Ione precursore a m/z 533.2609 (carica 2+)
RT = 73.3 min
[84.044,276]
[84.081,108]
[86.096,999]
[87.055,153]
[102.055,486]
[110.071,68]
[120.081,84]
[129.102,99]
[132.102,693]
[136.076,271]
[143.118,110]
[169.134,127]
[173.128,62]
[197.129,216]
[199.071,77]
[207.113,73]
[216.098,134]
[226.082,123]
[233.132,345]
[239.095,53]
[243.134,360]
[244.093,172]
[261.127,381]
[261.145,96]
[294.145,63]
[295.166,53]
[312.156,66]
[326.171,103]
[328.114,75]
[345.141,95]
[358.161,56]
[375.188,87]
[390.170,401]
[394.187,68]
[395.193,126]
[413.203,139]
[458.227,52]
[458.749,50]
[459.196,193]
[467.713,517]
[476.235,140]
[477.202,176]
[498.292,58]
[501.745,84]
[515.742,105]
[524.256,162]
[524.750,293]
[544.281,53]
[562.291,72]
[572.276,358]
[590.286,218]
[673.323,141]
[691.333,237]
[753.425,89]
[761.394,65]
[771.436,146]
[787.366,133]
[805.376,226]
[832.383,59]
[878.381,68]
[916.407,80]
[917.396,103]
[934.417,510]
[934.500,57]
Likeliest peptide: M(ox)LESITNEL
Match probability: 0.99
Modified residues: oxidation on M1 | Formula: C44H76N10O18S | Intensity explained: 74% | Cleavages seen: 7 of 8 | Neutral mass: 1064.507 Da | Order not shown by the fragments: M1-L2
Matched peaks:
| m/z | ion |
|---|---|
| 132.102 | y1 |
| 261.145 | y2 |
| 375.188 | y3 |
| 476.235 | y4 |
| 261.127 | b2 |
| 390.170 | b3 |
| 477.202 | b4 |
| 590.286 | b5 |
| 691.333 | b6 |
| 805.376 | b7 |
| 934.417 | b8 |
| 243.134 | y2-H2O |
| 358.161 | y3-NH3 |
| 458.227 | y4-H2O |
| 197.129 | b2-CH4SO |
| 326.171 | b3-CH4SO |
| 413.203 | b4-CH4SO |
| 459.196 | b4-H2O |
| 572.276 | b5-H2O |
| 673.323 | b6-H2O |
| 787.366 | b7-H2O |
| 916.407 | b8-H2O |
| 917.396 | b8-NH3 |
| 233.132 | a2 |
| 562.291 | a5 |
| 524.256 | prec-H2O^2 |
| 524.750 | prec-NH3^2 |
| 216.098 | int. TN |
| 226.082 | int. NE-H2O |
| 244.093 | int. NE |
| 345.141 | int. TNE |
| 84.044 | immonium E-H2O |
| 86.096 | immonium L/I |
| 87.055 | immonium N |
| 102.055 | immonium E |

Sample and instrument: Sample: Homo sapiens. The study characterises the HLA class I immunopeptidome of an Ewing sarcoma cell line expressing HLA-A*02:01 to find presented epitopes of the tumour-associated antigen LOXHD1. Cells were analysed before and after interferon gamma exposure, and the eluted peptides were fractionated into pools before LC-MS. Recorded for this sample: run type: fraction series; strain: SK-N-MC expressing HLA-A*02:01; material: cells; health: Ewing sarcoma; treatment: interferon gamma; dose: 100 IU/mL; time: 24 h; extract: HLA class I peptides (bb7.2 immunoprecipitation); fraction: 3. Take into account that no protease digestion was applied to these peptides. Instrument: Orbitrap Fusion (fragmentation by HCD).